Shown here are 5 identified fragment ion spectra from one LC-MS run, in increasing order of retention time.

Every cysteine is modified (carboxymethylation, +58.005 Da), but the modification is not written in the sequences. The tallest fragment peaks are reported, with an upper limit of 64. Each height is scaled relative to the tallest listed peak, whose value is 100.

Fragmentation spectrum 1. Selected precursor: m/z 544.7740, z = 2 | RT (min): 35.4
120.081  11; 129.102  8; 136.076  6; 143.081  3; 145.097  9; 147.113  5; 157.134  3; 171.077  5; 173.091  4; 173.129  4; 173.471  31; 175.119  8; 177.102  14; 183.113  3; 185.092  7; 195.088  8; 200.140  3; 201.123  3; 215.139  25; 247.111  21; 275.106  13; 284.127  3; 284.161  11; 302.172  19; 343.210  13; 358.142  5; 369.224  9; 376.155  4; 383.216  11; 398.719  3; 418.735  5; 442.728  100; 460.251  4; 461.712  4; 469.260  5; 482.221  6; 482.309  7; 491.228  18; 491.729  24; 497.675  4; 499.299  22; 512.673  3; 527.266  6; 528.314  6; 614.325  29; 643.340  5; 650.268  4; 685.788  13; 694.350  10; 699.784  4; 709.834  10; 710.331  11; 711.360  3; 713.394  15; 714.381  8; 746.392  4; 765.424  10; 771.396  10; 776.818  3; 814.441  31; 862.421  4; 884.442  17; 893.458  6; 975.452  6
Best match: ICTVDGVPAR (0.99)
What each peak is: 175.119: y1 | 247.111: a2 | 275.106: b2 | 343.210: y3 | 358.142: b3-H2O | 376.155: b3 | 398.719: y8-H2O++ | 499.299: y5 | 614.325: y6 | 713.394: y7 | 814.441: y8 | 975.452: y9

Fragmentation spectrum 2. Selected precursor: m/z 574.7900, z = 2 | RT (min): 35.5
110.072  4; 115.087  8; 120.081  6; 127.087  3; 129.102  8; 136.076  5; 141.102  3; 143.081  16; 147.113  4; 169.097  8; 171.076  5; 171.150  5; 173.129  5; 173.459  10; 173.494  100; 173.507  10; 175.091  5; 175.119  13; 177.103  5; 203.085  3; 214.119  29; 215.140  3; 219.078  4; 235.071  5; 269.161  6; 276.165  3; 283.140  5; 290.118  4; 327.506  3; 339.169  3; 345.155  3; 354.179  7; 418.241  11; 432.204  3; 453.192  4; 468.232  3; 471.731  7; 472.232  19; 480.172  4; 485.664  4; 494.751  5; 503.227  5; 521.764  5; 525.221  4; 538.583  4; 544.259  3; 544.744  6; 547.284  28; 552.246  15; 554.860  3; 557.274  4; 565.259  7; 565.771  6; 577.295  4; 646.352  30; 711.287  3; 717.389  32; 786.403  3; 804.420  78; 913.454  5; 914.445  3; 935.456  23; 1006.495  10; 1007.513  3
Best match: AAAMSAVEAATR (0.99)
What each peak is: 115.087: a2 | 143.081: b2 | 175.091: internal AM-CO | 175.119: y1 | 203.085: internal AM | 214.119: b3 | 219.078: internal MS | 276.165: y2 | 290.118: internal AMS | 345.155: b4 | 418.241: y4 | 468.232: y9++ | 494.751: y10-H2O++ | 503.227: b6 | 547.284: y5 | 646.352: y6 | 717.389: y7 | 786.403: y8-H2O | 804.420: y8 | 935.456: y9 | 1006.495: y10

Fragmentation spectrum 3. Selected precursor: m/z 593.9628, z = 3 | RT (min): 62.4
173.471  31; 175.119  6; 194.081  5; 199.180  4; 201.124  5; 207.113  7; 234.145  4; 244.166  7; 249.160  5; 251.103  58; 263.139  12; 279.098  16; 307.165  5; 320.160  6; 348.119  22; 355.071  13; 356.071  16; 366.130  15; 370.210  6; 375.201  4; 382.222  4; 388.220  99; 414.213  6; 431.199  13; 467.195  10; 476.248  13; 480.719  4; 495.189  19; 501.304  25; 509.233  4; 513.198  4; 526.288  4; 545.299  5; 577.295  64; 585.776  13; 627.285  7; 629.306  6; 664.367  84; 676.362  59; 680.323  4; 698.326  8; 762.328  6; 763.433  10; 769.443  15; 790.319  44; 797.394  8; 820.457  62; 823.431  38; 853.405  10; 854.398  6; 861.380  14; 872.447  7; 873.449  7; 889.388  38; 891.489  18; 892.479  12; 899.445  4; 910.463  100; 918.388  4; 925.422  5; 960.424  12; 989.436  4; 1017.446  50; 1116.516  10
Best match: YLHGTGCVAGVYLPGSK (0.99)
What each peak is: 234.145: y2 | 249.160: a2 | 263.139: internal VY | 320.160: internal GVY | 370.210: y4-H2O | 382.222: y7++ | 388.220: y4 | 414.213: b3 | 480.719: b9++ | 501.304: y5 | 629.306: b6 | 664.367: y6 | 762.328: a7 | 763.433: y7 | 790.319: b7 | 820.457: y8 | 889.388: b8 | 891.489: y9 | 960.424: b9 | 1017.446: b10 | 1116.516: b11

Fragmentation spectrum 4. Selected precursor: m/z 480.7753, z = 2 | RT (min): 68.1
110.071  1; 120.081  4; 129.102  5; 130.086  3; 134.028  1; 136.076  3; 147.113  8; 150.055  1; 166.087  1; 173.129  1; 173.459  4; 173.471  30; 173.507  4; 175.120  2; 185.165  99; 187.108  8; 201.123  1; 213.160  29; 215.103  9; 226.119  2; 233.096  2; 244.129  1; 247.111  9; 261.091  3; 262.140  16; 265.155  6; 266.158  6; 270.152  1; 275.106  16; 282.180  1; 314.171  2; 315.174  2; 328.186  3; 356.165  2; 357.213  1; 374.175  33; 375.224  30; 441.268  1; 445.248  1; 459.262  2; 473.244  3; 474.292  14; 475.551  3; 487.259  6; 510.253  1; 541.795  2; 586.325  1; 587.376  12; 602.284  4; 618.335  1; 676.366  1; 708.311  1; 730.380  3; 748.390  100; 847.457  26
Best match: IVCLVLDK (0.99)
What each peak is: 129.102: y1-H2O | 130.086: y1-NH3 | 147.113: y1 | 185.165: a2 | 213.160: b2 | 233.096: internal VC-CO | 244.129: y2-H2O | 247.111: internal CL-CO | 261.091: internal VC | 262.140: y2 | 275.106: internal CL | 328.186: internal VLD | 356.165: b3-H2O | 357.213: y3-H2O | 374.175: b3 | 375.224: y3 | 441.268: internal LVLD | 459.262: a4 | 473.244: internal VCLV | 474.292: y4 | 487.259: b4 | 586.325: b5 | 587.376: y5 | 730.380: y6-H2O | 748.390: y6 | 847.457: y7

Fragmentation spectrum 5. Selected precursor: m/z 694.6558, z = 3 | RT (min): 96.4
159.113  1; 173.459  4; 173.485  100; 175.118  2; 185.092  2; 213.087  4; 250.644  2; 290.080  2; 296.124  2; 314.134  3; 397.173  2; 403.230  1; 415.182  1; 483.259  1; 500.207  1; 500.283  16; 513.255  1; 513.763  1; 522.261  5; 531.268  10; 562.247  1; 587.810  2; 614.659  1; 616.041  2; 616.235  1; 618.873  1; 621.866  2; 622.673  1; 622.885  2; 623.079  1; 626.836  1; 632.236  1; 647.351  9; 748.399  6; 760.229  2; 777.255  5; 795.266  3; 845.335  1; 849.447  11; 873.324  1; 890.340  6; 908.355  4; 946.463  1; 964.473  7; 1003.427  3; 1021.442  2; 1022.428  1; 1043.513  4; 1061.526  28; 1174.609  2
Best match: GTCQCSVILPDTTFPVER (0.99)
What each peak is: 175.118: y1 | 185.092: internal PD-CO | 213.087: internal PD | 250.644: y4++ | 290.080: internal CQ | 296.124: internal PDT-H2O | 314.134: internal PDT | 403.230: y3 | 415.182: internal PDTT | 483.259: y4-NH3 | 500.283: y4 | 522.261: y9-H2O++ | 531.268: y9++ | 562.247: internal PDTTF | 587.810: y10++ | 647.351: y5 | 748.399: y6 | 777.255: b7-H2O | 795.266: b7 | 849.447: y7 | 890.340: b8-H2O | 908.355: b8 | 946.463: y8-H2O | 964.473: y8 | 1003.427: b9-H2O | 1021.442: b9 | 1043.513: y9-H2O | 1061.526: y9 | 1174.609: y10

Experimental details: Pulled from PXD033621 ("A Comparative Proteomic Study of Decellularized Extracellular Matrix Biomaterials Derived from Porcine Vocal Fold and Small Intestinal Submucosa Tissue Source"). Material from Sus scrofa was analysed. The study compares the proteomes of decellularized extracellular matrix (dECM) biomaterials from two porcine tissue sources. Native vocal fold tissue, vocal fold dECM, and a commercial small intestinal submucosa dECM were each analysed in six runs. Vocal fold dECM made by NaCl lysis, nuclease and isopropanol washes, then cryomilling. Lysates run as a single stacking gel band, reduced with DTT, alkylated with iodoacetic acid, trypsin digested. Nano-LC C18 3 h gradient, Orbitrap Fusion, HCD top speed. Experimental condition: material: vocal fold; treatment: decellularized. Cleaved with trypsin. Spectrometer: Orbitrap Fusion.